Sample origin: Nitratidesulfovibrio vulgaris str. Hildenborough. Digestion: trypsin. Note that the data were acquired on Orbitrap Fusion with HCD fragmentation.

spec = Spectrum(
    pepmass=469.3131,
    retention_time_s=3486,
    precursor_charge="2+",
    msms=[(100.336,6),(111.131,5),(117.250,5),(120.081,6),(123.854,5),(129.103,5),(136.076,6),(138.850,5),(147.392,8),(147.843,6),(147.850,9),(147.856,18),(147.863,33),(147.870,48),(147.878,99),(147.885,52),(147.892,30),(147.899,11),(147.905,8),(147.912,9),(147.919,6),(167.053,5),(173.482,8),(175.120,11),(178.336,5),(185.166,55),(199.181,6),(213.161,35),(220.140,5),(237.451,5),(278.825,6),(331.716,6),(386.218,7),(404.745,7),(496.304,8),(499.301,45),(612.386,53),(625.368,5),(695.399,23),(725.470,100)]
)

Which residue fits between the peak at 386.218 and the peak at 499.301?
The distance between the peaks is 113.083, which fits the residue mass of leucine or isoleucine (L/I), 113.084.

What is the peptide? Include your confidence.
#1 LVILINPR | 0.99

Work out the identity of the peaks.
175.120 = y1+, 185.166 = a2+, 213.161 = b2+, 386.218 = y3+, 499.301 = y4+, 612.386 = y5+, 725.470 = y6+

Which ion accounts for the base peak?
m/z 725.470 corresponds to y6+, i.e. the last 6 residues (ILINPR), charge 1+.

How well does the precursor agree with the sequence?
That is an error of -0.4 ppm, since the calculated m/z is 469.3133.

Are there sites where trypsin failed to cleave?
No, none.